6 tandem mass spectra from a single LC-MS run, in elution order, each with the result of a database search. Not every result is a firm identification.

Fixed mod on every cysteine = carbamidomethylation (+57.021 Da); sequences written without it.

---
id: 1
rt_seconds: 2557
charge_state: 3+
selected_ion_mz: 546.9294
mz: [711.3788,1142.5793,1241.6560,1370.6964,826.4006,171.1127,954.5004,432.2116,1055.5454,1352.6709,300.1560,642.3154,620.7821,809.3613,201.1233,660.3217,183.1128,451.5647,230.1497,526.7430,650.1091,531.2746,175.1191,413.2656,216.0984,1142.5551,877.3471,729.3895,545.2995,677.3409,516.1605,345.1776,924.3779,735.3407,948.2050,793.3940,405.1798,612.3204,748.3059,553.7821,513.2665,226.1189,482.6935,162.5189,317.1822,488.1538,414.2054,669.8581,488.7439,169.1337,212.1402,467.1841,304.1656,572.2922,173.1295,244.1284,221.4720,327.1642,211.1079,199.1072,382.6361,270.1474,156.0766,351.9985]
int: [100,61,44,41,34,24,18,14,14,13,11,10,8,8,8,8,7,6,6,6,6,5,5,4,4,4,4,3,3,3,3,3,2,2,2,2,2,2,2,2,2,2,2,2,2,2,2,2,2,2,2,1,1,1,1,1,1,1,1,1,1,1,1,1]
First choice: GLEVSTKDPS[Phospho]LQER (0.99)
Elemental formula: C65H112N19O28P; Calculated mass: 1637.7662 Da; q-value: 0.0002; Neutral mass: 1637.766 Da
Annotated peaks:
171.1127,b2
175.1191,y1
212.1402,int(TK-H2O)
230.1497,int(TK)
244.1284,int(KD)
300.1560,b3
304.1656,y2
317.1822,int(STK)
327.1642,int(TKD-H2O)
345.1776,int(TKD)
405.1798,y6²⁺
414.2054,y3-H2O
432.2116,y3
526.7430,y8²⁺
545.2995,y4
620.7821,y10²⁺
711.3788,y6-H3PO4
809.3613,y6
826.4006,y7-H3PO4
924.3779,y7
954.5004,y8-H3PO4
1055.5454,y9-H3PO4
1142.5793,y10-H3PO4
1241.6560,y11-H3PO4
1370.6964,y12-H3PO4

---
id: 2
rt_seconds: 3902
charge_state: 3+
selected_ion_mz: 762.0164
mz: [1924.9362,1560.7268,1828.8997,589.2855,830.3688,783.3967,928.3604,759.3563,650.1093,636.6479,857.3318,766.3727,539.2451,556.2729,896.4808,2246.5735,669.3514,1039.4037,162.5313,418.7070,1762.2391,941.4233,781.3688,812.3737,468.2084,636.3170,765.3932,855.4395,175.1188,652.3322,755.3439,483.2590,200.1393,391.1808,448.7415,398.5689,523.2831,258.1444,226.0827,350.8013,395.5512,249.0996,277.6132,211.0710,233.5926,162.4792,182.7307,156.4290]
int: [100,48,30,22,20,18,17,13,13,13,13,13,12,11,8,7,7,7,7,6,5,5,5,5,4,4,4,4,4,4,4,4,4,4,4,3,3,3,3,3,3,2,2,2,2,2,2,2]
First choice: QVQEAIGGISSSAQATS[Phospho]PTDEK (0.80); alternatively QVQEAIGGISSSAQAT[Phospho]SPTDEK (0.10)
The site of the modification is ambiguous.
Neutral mass: 2283.027 Da
Annotated peaks for the leading candidate:
200.1393,a2
258.1444,y2-H2O
391.1808,y3
468.2084,b4-NH3
539.2451,b5-NH3
556.2729,b5
589.2855,y5
652.3322,b6-NH3
669.3514,b6
759.3563,y7-H3PO4
765.3932,b8-H2O
766.3727,b8-NH3
783.3967,b8
857.3318,y7
896.4808,b9
928.3604,y8
1039.4037,y9-NH3

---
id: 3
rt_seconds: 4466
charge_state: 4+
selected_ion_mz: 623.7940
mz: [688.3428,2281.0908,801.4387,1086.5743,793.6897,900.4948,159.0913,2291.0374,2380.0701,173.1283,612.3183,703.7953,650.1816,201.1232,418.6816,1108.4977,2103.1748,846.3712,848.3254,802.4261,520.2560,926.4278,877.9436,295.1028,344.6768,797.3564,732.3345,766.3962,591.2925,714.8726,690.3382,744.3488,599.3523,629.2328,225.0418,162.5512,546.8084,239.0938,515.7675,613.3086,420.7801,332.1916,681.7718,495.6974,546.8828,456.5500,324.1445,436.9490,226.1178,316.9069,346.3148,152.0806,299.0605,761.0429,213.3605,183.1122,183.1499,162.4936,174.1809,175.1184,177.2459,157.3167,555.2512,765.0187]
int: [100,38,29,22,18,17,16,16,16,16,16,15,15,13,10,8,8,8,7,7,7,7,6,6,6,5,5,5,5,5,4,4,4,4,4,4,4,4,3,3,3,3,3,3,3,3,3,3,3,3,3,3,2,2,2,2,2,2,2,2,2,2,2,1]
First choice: LSSESHHGGS[Phospho]PIHWVLPAGMNAK (0.85); alternatively LSSES[Phospho]HHGGSPIHWVLPAGMNAK (0.05)
The site of the modification is ambiguous.
Elemental formula: C106H163N32O34PS; Calculated mass: 2491.1468 Da; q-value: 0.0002; Neutral mass: 2491.147 Da
Annotated peaks for the leading candidate:
159.0913,W immonium
173.1283,a2
183.1122,b2-H2O
201.1232,b2
226.1178,int(PAG)
324.1445,int(HW)
332.1916,y3
344.6768,y7²⁺
520.2560,y5
591.2925,y6
612.3183,y11²⁺
688.3428,y7
703.7953,b13²⁺
793.6897,y22³⁺
801.4387,y8
846.3712,b15²⁺
900.4948,y9
926.4278,y17²⁺
1086.5743,y10
2281.0908,y22-H3PO4

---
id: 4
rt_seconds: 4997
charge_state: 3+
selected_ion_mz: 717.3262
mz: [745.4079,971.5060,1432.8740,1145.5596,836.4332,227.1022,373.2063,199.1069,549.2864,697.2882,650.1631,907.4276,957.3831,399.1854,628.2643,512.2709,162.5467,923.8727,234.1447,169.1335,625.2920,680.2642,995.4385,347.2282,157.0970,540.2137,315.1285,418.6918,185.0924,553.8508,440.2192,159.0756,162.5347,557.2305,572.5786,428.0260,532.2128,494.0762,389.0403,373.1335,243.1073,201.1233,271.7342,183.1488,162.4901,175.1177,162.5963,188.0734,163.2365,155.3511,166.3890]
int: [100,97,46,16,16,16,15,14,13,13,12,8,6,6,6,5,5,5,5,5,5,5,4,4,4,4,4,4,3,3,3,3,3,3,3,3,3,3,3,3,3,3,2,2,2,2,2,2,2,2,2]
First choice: DAQNQAS[Phospho]PLSSPEPVSDISK (0.98)
Elemental formula: C86H141N24O38P; Calculated mass: 2148.9576 Da; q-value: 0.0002; Neutral mass: 2148.957 Da
Annotated peaks:
157.0970,int(SP-CO)
159.0756,a2
185.0924,int(SP)
199.1069,int(PE-CO)
201.1233,int(LS)
227.1022,int(PE)
234.1447,y2
243.1073,int(QN)
315.1285,b3
347.2282,y3
373.2063,y7²⁺
399.1854,int(PVSD)
512.2709,int(PVSDI)
549.2864,y5
557.2305,b5
628.2643,b6
697.2882,b7-H3PO4
745.4079,y7
907.4276,b9-H3PO4
971.5060,y9
1145.5596,y11

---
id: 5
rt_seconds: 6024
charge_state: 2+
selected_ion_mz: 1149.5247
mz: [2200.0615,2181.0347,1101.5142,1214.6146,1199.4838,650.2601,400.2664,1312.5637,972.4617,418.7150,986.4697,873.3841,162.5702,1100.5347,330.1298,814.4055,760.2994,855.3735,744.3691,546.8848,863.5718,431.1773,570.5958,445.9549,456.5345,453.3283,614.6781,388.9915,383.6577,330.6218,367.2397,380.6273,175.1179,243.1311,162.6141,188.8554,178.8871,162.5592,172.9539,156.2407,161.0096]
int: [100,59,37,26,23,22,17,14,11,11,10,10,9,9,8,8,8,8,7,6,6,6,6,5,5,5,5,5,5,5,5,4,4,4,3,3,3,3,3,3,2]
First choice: EAELDSDLLIESASEES[Phospho]PKR (0.85); alternatively EAELDSDLLIESAS[Phospho]EESPKR (0.05)
The site of the modification is ambiguous.
Elemental formula: C92H153N24O42P; Calculated mass: 2297.0312 Da; Neutral mass: 2297.035 Da
Annotated peaks for the leading candidate:
175.1179,y1
330.1298,b3
400.2664,y3
431.1773,int(LDSD)
760.2994,b7
814.4055,y7-H3PO4
855.3735,b8-H2O
873.3841,b8
986.4697,b9
1100.5347,precursor-H3PO4²⁺
1101.5142,y10-H3PO4
1199.4838,y10
1214.6146,y11-H3PO4
1312.5637,y11

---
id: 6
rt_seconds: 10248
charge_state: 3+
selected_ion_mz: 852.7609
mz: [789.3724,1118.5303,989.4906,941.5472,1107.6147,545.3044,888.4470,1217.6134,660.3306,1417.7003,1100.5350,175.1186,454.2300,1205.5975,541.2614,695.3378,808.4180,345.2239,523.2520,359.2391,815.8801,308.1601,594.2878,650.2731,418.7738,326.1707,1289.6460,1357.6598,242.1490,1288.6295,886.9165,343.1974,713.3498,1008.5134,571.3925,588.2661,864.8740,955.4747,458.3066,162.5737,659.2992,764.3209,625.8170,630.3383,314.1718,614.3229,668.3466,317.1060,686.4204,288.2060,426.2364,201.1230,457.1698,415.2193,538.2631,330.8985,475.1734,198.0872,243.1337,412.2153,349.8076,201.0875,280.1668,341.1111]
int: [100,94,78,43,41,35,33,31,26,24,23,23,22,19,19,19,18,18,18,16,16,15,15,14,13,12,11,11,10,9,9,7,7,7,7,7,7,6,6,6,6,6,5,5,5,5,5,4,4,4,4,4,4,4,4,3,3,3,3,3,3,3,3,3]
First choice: [Gln->pyro-Glu]-QTLQSATIEAIEAVETVEDGEAIR (0.99)
Elemental formula: C108H178N28O43; Calculated mass: 2555.2603 Da; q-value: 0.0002; Neutral mass: 2555.261 Da
Annotated peaks:
175.1186,y1
201.0875,int(EA)
201.1230,int(TV)
242.1490,int(LQ)
243.1337,int(IE)
288.2060,y2
308.1601,b3-H2O
314.1718,int(IEA)
326.1707,b3
343.1974,int(TLQ)
359.2391,y3
415.2193,int(ATIE)
426.2364,a4
454.2300,b4
523.2520,b5-H2O
541.2614,b5
545.3044,y5
594.2878,b6-H2O
660.3306,y6
695.3378,b7-H2O
713.3498,b7
789.3724,y7
808.4180,b8-H2O
888.4470,y8
955.4747,b9
989.4906,y9
1008.5134,y19²⁺
1100.5350,y10-H2O
1118.5303,y10
1217.6134,y11
1288.6295,y12
1417.7003,y13

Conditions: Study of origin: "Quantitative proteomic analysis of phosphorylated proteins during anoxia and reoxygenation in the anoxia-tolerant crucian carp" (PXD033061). The specimen is from Carassius carassius. The study asks how protein phosphorylation in the brain and liver of the anoxia-tolerant crucian carp changes during anoxia and reoxygenation. Fish were kept 5 days in normoxia, 5 days in anoxia, or 5 days in anoxia followed by 1 day of reoxygenation, and phosphopeptides were quantified label-free. This deposit holds only brain runs. Sample conditions: material: brain; extract: phosphopeptides (TiO2 enrichment). The peptides come from proteins digested with trypsin. Measurements were performed with Q Exactive as the instrument.